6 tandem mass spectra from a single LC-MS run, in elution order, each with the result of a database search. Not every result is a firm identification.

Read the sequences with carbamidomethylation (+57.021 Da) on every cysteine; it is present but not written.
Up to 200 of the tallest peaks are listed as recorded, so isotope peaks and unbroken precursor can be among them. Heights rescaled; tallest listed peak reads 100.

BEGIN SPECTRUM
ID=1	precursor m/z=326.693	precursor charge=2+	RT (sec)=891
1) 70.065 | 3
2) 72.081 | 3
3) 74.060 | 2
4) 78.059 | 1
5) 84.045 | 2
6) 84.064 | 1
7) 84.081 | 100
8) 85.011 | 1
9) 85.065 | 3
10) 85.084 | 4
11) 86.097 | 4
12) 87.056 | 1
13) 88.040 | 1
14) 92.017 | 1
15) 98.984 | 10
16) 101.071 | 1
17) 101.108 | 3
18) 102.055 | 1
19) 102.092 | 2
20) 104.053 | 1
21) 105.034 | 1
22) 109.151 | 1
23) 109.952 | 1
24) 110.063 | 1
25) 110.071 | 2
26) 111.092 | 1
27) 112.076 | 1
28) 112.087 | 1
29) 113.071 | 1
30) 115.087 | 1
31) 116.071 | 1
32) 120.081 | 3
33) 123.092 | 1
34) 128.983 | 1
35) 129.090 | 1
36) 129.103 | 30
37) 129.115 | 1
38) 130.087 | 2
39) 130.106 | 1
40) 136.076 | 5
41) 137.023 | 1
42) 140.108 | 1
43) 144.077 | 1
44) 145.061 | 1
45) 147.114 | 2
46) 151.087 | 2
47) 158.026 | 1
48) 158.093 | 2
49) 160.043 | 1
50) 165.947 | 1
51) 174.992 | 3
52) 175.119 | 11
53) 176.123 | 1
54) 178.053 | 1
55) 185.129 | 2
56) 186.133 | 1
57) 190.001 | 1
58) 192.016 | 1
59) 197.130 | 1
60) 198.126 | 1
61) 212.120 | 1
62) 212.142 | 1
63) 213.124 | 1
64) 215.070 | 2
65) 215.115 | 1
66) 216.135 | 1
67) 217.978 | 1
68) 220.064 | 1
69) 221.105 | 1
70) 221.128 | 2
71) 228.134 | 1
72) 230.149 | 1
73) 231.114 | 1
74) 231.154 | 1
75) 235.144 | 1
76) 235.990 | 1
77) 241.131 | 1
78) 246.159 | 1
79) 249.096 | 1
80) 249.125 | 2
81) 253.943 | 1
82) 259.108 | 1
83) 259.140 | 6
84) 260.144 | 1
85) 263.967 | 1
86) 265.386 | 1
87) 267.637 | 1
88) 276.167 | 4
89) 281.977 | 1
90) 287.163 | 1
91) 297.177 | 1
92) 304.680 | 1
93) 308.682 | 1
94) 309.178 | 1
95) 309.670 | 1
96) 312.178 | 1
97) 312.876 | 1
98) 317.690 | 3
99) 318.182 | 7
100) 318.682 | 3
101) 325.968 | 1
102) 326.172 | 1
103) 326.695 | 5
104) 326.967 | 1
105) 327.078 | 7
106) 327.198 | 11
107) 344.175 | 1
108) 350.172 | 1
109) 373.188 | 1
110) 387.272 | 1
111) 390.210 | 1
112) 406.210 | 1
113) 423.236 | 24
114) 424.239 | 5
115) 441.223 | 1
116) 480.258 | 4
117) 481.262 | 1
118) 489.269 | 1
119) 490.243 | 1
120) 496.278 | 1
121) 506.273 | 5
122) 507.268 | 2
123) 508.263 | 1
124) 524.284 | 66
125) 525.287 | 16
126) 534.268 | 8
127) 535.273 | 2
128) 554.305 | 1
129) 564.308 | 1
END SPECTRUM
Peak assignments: none
Peptide candidates: unknown

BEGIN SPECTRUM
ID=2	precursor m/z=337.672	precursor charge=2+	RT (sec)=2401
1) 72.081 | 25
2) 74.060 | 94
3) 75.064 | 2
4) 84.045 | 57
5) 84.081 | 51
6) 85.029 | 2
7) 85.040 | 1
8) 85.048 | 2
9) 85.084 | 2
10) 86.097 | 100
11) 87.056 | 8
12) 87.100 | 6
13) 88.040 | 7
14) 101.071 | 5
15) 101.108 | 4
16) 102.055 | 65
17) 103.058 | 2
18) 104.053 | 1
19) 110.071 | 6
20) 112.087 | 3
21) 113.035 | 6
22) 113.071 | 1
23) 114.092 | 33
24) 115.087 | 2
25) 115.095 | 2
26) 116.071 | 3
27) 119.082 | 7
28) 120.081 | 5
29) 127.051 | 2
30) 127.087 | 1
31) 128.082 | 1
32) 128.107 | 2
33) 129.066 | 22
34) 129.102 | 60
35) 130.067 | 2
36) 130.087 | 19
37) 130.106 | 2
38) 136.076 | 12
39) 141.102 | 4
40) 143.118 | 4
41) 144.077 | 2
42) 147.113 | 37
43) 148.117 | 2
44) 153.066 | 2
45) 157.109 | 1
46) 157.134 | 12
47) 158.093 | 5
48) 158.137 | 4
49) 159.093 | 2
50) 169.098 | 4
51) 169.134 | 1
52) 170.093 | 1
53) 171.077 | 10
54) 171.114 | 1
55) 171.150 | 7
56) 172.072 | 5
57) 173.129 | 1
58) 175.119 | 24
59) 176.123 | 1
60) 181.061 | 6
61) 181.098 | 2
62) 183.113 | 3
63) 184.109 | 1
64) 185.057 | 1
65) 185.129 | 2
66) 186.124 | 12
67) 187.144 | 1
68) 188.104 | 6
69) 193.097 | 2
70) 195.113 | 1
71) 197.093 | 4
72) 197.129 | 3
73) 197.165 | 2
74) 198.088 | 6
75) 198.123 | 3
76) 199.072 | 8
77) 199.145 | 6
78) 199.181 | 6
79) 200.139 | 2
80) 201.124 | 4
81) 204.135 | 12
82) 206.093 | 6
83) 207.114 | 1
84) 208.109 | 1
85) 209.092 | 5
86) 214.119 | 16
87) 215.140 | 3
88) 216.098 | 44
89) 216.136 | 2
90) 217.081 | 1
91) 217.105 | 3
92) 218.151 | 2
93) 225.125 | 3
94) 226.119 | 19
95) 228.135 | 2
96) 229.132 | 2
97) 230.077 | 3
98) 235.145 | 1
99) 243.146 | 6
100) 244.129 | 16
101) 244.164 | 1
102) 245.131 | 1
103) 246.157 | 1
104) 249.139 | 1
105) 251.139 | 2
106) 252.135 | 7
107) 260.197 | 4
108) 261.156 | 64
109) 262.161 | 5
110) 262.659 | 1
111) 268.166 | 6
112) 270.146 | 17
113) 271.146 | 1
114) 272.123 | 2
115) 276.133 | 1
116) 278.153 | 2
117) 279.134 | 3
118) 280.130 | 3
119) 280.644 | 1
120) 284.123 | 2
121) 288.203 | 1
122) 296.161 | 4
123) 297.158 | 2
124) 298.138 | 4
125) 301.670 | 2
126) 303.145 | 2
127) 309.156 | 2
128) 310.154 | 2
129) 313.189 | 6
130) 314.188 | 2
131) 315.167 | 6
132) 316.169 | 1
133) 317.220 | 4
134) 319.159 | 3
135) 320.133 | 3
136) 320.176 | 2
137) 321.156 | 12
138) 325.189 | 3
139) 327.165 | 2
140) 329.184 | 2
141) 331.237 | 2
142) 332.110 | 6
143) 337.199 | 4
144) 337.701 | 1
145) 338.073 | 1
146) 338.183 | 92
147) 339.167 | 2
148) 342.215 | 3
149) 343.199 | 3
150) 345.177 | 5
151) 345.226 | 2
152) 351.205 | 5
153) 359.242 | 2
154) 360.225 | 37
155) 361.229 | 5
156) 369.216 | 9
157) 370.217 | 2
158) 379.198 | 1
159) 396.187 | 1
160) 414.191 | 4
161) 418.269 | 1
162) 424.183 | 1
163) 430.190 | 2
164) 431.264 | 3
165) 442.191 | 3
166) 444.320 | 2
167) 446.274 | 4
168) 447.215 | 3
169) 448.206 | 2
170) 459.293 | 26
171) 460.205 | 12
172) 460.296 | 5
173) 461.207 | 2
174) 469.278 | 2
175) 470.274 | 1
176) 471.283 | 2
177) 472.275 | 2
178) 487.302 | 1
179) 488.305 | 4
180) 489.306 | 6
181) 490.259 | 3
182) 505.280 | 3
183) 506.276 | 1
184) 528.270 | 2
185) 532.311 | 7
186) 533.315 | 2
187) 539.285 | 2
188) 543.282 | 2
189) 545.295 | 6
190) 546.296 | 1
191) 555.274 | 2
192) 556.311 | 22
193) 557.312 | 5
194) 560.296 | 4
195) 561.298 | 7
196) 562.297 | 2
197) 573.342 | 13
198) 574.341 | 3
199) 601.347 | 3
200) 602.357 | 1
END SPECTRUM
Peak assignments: none
Peptide candidates: unidentified

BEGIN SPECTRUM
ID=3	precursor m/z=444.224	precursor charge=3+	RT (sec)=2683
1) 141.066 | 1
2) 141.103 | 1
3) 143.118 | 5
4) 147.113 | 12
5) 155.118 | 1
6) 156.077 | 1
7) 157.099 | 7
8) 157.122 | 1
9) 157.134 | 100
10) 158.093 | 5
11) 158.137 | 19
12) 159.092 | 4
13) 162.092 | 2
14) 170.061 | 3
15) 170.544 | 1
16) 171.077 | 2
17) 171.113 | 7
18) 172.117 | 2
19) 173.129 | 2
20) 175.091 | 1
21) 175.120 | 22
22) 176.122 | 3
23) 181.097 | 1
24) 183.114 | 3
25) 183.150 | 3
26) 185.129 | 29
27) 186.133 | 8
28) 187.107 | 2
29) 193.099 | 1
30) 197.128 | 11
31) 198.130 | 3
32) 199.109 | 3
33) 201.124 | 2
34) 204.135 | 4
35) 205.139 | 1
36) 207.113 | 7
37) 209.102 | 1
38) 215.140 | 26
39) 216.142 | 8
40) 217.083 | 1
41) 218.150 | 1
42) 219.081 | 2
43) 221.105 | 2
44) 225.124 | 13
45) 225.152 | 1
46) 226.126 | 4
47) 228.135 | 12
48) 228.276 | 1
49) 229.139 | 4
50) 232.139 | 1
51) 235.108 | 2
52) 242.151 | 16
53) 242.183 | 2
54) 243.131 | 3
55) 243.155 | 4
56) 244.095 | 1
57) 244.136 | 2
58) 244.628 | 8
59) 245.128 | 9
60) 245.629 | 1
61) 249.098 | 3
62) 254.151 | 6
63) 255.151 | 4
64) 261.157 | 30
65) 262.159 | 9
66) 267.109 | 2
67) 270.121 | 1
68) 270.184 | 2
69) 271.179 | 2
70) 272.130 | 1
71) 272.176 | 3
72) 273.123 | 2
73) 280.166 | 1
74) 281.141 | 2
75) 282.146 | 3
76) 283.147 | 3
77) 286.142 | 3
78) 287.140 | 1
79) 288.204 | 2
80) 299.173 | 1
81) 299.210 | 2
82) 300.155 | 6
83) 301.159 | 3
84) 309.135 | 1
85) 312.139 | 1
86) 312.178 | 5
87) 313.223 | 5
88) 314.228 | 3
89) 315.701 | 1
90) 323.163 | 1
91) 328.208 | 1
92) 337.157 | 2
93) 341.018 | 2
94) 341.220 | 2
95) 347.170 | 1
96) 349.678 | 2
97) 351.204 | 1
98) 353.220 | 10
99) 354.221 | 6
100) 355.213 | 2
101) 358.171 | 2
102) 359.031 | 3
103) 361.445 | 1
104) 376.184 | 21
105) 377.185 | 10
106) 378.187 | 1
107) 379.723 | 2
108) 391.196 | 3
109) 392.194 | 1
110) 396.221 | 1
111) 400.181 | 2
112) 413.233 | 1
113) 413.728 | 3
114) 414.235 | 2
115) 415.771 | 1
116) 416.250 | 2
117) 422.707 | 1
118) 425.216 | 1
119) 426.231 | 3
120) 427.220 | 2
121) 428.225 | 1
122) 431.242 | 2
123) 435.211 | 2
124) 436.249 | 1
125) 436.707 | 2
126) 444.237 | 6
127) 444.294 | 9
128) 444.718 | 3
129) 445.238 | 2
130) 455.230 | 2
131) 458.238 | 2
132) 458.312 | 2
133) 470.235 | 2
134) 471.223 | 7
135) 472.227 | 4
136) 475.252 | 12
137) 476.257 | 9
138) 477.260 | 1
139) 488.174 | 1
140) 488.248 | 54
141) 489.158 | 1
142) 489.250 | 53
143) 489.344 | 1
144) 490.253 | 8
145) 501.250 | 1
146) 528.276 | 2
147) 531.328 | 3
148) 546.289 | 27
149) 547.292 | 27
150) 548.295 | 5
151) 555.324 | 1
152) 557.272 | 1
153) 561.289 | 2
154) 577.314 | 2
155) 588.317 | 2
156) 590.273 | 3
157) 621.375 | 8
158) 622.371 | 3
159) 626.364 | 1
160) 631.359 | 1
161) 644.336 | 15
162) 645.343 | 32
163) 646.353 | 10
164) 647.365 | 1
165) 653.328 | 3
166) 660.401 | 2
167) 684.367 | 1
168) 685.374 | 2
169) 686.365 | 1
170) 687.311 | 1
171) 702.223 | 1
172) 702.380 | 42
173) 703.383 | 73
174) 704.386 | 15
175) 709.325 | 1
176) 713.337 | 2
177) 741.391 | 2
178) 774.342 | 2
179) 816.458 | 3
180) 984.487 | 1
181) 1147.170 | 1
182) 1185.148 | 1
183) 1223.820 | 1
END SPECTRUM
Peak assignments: none
Peptide candidates: no peptide assigned
Some peaks fit a peptide that may have been co-isolated: ALGVAVDGGK (2+), giving y1 147.113, b2 185.129, y2 204.135, b3 242.151, y3 261.157, b4 341.220, y4 376.184, y5 475.252, y6 546.289, y8 702.380

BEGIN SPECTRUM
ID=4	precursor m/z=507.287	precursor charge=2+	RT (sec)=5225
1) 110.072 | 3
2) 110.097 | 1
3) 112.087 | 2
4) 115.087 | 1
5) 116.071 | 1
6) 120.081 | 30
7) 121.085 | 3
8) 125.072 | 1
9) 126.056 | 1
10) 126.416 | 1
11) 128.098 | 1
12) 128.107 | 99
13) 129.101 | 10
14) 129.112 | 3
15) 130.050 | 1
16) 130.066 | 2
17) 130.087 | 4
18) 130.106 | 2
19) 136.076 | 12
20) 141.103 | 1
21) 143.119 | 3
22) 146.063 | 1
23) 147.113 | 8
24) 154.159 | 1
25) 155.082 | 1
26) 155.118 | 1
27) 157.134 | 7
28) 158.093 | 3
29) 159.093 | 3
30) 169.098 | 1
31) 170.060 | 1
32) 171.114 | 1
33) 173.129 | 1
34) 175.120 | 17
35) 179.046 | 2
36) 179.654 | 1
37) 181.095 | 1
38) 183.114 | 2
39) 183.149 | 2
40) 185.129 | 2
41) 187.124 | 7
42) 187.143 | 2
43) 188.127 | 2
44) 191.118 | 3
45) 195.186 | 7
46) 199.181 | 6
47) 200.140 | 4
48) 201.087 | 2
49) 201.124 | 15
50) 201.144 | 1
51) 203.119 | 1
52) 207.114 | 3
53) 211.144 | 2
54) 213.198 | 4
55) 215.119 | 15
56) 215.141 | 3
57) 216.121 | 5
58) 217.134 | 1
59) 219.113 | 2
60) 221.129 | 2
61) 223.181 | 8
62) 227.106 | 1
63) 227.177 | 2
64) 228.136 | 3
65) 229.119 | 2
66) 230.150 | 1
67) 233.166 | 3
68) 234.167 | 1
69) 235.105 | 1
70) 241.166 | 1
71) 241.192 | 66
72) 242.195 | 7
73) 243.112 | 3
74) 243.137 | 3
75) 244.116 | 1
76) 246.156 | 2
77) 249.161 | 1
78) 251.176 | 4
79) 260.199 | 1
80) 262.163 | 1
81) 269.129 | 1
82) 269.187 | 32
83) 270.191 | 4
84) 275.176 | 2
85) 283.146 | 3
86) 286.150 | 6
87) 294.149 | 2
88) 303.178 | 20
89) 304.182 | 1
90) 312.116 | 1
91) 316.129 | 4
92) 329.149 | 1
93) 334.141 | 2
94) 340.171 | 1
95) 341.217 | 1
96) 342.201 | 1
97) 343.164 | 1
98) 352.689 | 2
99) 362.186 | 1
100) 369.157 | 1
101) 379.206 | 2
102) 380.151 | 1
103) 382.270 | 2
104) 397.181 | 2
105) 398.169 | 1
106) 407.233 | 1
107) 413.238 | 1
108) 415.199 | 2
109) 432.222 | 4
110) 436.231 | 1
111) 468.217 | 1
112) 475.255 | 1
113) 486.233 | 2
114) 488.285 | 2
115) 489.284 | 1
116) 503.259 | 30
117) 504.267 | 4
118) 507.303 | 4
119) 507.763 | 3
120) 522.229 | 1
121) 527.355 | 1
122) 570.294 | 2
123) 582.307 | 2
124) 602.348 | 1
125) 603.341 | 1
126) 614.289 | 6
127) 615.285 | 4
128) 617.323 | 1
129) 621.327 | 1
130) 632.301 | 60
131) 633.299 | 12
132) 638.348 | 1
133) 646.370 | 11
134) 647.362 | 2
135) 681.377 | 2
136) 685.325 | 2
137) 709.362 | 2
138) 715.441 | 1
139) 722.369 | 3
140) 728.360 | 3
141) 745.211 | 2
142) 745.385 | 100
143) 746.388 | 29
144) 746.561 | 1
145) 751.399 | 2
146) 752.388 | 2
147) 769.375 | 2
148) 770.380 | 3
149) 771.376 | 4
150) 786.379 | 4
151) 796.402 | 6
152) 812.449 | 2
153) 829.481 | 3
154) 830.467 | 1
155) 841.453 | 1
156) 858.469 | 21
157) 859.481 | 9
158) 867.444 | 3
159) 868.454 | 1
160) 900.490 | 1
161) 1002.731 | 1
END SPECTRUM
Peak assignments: none
Peptide candidates: unknown
Some peaks fit a peptide that may have been co-isolated: FADVMIYR (2+), giving y1 175.120, b2 219.113, b3 334.141, y4 582.307, y5 681.377, y6 796.402, y7 867.444

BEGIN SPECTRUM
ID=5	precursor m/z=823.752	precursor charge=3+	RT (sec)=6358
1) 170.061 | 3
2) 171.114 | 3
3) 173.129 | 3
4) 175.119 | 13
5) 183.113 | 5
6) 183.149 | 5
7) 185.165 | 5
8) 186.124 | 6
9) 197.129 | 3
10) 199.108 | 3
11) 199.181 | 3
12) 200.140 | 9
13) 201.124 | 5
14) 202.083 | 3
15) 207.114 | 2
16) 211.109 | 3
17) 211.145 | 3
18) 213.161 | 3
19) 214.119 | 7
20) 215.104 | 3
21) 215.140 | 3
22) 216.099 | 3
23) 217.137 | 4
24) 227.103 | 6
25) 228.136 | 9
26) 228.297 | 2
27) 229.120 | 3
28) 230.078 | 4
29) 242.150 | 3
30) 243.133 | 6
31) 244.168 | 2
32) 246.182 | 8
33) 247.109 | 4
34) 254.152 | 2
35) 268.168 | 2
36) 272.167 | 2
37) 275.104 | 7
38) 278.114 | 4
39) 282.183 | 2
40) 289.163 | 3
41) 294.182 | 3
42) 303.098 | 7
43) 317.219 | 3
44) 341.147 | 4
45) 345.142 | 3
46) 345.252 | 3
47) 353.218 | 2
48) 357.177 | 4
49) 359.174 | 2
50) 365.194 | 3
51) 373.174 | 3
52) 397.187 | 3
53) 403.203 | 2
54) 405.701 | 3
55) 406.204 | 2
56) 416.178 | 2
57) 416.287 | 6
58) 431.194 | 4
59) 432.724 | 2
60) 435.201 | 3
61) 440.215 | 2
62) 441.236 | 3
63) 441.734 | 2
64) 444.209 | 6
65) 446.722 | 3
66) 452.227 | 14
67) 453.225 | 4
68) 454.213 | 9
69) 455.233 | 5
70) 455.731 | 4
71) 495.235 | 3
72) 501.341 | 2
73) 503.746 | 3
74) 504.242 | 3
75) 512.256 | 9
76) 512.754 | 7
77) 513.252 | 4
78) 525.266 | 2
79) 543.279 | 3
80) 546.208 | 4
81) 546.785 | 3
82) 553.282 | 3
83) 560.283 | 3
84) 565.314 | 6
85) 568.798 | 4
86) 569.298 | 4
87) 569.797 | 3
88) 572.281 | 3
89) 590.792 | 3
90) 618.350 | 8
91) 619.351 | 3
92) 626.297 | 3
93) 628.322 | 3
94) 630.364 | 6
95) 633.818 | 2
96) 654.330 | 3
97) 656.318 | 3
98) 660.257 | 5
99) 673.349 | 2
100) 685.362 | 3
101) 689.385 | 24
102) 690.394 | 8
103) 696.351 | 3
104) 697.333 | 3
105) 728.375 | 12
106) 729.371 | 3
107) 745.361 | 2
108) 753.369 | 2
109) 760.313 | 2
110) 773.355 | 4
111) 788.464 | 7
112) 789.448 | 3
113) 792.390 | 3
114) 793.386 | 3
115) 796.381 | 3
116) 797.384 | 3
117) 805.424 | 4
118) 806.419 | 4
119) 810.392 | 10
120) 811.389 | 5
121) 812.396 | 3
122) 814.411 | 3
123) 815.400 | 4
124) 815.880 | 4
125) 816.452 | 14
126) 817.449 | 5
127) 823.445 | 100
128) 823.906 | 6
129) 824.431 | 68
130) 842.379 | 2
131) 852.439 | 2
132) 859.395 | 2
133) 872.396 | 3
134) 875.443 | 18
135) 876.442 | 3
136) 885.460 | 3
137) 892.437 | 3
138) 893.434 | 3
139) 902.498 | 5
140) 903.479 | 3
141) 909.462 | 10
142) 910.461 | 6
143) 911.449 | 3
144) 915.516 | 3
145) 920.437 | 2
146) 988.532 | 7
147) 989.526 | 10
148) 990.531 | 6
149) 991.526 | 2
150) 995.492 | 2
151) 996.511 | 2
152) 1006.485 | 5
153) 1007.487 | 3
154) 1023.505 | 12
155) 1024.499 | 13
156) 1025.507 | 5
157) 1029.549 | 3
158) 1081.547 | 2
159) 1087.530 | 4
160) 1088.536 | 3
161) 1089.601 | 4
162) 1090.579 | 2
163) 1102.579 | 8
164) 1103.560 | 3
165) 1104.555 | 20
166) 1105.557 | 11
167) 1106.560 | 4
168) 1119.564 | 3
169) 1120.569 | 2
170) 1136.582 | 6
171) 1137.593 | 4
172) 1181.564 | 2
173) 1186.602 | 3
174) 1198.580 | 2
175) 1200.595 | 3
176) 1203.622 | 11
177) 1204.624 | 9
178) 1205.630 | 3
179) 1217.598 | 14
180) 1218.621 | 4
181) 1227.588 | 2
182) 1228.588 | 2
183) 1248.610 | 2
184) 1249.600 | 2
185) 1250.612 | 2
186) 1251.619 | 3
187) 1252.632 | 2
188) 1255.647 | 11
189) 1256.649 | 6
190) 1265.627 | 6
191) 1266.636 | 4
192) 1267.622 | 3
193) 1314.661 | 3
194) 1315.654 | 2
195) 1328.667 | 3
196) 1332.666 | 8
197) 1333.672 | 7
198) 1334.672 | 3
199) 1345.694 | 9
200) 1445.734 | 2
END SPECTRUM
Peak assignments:
m/z 246.182: y2 +VK
m/z 345.252: y3 +V
m/z 173.129: y3 2+
m/z 416.287: y4 +A
m/z 618.350: y6 +SD
m/z 689.385: y7 +A
m/z 788.464: y8 +V
m/z 902.498: y9 +N
m/z 989.526: y10 +S
m/z 1104.555: y11 +D
m/z 1203.622: y12 +V
m/z 1332.666: y13 +E
m/z 1445.734: y14 +I
m/z 228.136: b2 +LN
m/z 365.194: b3 +H
m/z 452.227: b4 +S
m/z 696.351: b6 +PF
m/z 810.392: b7 +N
m/z 405.701: b7 2+
m/z 909.462: b8 +V
m/z 455.233: b8 2+
m/z 1023.505: b9 +N
m/z 512.256: b9 2+
m/z 1136.582: b10 +I
m/z 568.798: b10 2+
m/z 1265.627: b11 +E
m/z 885.460: y9-NH3
m/z 1087.530: y11-NH3
m/z 1186.602: y12-NH3
m/z 1314.661: y13-H2O
m/z 211.109: b2-NH3
m/z 435.201: b4-NH3
m/z 792.390: b7-H2O
m/z 397.187: b7-NH3 2+
m/z 892.437: b8-NH3
m/z 446.722: b8-NH3 2+
m/z 1006.485: b9-NH3
m/z 503.746: b9-NH3 2+
m/z 1119.564: b10-NH3
m/z 560.283: b10-NH3 2+
m/z 1248.610: b11-NH3
m/z 200.140: a2
m/z 171.114: int(VA)
m/z 186.124: int(NV-CO)
m/z 201.124: int(EV-CO)
m/z 202.083: int(SN)
m/z 214.119: int(NV)
m/z 215.104: int(VD)
m/z 215.140: int(IE-CO)
m/z 229.120: int(EV)
m/z 243.133: int(IE)
m/z 345.142: int(ASDA)
m/z 357.177: int(NIE)
m/z 359.174: int(PFN)
m/z 373.174: int(VASD)
m/z 416.178: int(VDSN)
m/z 572.281: int(PFNVN)
m/z 406.204: b7 2+ isotope
m/z 455.731: b8 2+ isotope
m/z 512.754: b9 2+ isotope
m/z 513.252: b9 2+ 2nd isotope
m/z 569.298: b10 2+ isotope
m/z 569.797: b10 2+ 2nd isotope
m/z 619.351: y6 isotope
m/z 690.394: y7 isotope
m/z 811.389: b7 isotope
m/z 812.396: b7 2nd isotope
m/z 893.434: b8-NH3 isotope
m/z 910.461: b8 isotope
m/z 990.531: y10 isotope
m/z 991.526: y10 2nd isotope
m/z 1007.487: b9-NH3 isotope
m/z 1088.536: y11-NH3 isotope
m/z 1105.557: y11 isotope
m/z 1106.560: y11 2nd isotope
m/z 1120.569: b10-NH3 isotope
m/z 1137.593: b10 isotope
m/z 1204.624: y12 isotope
m/z 1205.630: y12 2nd isotope
m/z 1266.636: b11 isotope
m/z 1315.654: y13-H2O isotope
m/z 1333.672: y13 isotope
m/z 1334.672: y13 2nd isotope
Peptide candidates: {"LNHSPFNVNIEVDSNVASDAVVK selected as M+1": "90%"}
Modified residues: none
Theoretical neutral mass: 2467.2343 Da
Share of listed intensity explained: 41%

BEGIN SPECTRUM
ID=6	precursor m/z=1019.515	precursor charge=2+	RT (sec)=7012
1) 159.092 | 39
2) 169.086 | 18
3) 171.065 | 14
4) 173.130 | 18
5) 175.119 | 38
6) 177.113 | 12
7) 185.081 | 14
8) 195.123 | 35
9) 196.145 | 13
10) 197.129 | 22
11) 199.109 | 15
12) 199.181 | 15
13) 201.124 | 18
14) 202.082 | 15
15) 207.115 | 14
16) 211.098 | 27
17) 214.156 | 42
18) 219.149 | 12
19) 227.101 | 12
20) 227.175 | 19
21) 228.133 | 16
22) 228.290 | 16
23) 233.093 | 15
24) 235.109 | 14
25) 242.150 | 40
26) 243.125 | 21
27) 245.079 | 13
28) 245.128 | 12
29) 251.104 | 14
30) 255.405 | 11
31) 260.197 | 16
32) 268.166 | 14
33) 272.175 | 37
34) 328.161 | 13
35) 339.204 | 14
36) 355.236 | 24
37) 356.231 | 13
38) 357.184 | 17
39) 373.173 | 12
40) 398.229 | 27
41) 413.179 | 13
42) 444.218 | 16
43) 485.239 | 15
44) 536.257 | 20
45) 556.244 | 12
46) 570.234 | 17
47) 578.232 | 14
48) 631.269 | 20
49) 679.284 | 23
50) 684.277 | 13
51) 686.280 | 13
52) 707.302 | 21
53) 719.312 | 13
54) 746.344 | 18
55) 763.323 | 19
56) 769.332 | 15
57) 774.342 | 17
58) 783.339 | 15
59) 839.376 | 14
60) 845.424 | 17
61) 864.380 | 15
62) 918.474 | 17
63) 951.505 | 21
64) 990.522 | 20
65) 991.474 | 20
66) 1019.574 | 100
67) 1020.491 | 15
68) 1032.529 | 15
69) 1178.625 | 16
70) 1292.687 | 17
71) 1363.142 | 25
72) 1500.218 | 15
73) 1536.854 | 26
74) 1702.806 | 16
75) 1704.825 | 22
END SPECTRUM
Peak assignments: none
Peptide candidates: unidentified

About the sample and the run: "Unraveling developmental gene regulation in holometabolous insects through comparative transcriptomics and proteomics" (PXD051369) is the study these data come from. In terms of species, the sample is from Bombyx mori. Sample details: material: whole animal; time: pupa, day 3 post-pupation; stage: pupa. The protein sample was treated with trypsin for digestion. MS2 spectra: HCD, acquired on Orbitrap Exploris 480.